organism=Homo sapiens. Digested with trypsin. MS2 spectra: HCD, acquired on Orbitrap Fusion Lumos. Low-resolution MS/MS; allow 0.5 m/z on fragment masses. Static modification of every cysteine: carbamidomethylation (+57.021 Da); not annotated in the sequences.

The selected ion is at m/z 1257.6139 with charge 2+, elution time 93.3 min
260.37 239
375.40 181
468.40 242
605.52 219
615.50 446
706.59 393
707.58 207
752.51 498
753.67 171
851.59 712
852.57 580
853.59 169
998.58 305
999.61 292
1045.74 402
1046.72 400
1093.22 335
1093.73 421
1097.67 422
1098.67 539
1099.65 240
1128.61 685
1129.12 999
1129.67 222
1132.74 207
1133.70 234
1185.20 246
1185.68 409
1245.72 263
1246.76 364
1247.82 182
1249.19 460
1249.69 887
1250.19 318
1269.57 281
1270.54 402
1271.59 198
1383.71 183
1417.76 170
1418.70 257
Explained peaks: 260.37 = y2 +IK | 375.40 = y3 +D | 605.52 = y5 +TE | 706.59 = y6 +T | 1045.74 = y9 +PEI | 1132.74 = y10 +S | 1245.72 = y11 +L | 1417.76 = y13 +GD | 468.40 = b4 | 615.50 = b5 +F | 752.51 = b6 +H | 851.59 = b7 +V | 998.58 = b8 +F | 1097.67 = b9 +V | 707.58 = y6 isotope | 753.67 = b6 isotope
Interpretation: SQDHFHVFVGDLSPEITTEDIK
Conf.: secure
Not ruled out: none in contention
Elemental formula: C112H168N28O38
Theoretical neutral mass: 2513.2074 Da
Intensity explained: 35%
Cleavages seen: 13 of 21
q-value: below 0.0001
Species: Homo sapiens
Observed mass: 2513.213 Da